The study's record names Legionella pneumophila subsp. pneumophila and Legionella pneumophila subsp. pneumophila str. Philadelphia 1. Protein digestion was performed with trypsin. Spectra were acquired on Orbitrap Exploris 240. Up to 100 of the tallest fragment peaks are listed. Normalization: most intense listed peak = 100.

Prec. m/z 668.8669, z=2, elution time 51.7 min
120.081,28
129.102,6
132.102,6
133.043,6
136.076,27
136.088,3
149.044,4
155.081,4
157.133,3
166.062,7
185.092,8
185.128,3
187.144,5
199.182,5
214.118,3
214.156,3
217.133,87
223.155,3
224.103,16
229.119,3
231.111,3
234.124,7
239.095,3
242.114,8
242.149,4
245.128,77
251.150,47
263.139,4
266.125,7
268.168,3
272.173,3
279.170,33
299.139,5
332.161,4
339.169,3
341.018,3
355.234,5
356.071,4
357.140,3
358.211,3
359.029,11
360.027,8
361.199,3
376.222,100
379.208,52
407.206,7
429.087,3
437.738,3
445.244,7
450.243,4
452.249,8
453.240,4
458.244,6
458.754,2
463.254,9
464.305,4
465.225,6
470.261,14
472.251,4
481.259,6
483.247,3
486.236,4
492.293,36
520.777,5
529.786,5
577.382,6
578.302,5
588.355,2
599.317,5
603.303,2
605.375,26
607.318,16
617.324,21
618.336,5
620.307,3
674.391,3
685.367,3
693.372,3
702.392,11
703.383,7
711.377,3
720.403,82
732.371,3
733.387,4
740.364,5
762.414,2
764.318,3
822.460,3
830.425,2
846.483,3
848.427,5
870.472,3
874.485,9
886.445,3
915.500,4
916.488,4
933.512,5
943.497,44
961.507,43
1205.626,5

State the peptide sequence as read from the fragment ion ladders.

The 2+ precursor at m/z 668.8669 corresponds to a neutral mass of 1335.719 Da.

Starting from water plus a proton (19.018), the y series reads from the C-terminus:
y1 132.102: +113.084 = L/I
y2 279.170: +147.068 = F
y3 376.222: +97.052 = P
y4 463.254: +87.032 = S
y6 617.324: +154.070 = a gap consistent with G + P
The last y ion falls 719.40 short of MH+, which corresponds to an unresolved gap

Stepping through the b ions from the N-terminus, beginning from a proton (1.007):
b2 251.150: +250.143 = a gap consistent with H + L/I
b3 379.208: +128.058 = Q
b4 492.293: +113.085 = L/I
b5 605.375: +113.082 = L/I
b6 720.403: +115.028 = D
b8 874.485: +154.082 = a gap consistent with G + P
b9 961.507: +87.022 = S
b11 1205.626: +244.119 = a gap consistent with F + P, or L/I + M
Step from the final b ion to the whole peptide (MH+ - H2O): 113.09 = L/I

Together the steps give <gap 250.143>QLLD<gap 154.082>SPFL, with each open stretch written as its mass. Any L could be I.

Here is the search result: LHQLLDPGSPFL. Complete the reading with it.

LH weighs 250.143, for the gap of 250.143.
PG weighs 154.074, for the gap of 154.082.
Calculated mass 1335.719 Da; observed 1335.719 Da.

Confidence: 0.99
Annotated peaks: {"120.081": "imm. F", "132.102": "y1+", "155.081": "int. PG", "185.092": "int. SP", "214.156": "int. QL-CO", "217.133": "int. PF-CO", "223.155": "a2+", "224.103": "int. PGS-H2O", "229.119": "int. LD", "242.114": "int. PGS", "242.149": "int. QL", "245.128": "int. PF", "251.150": "b2+", "266.125": "int. HQ", "279.170": "y2+", "332.161": "int. SPF", "339.169": "int. PGSP", "355.234": "int. QLL", "357.140": "int. DPGS", "358.211": "y3-H2O+", "361.199": "b3-H2O+", "376.222": "y3+", "379.208": "b3+", "437.738": "b8++", "445.244": "y4-H2O+", "463.254": "y4+", "470.261": "int. QLLD", "472.251": "b9-H2O++", "481.259": "b9++", "486.236": "int. PGSPF", "492.293": "b4+", "520.777": "b10-H2O++", "529.786": "b10++", "577.382": "a5+", "588.355": "b5-NH3+", "599.317": "y6-H2O+", "605.375": "b5+", "617.324": "y6+", "702.392": "b6-H2O+", "703.383": "b6-NH3+", "720.403": "b6+", "846.483": "a8+", "874.485": "b8+", "933.512": "a9+", "943.497": "b9-H2O+", "961.507": "b9+", "1205.626": "b11+"}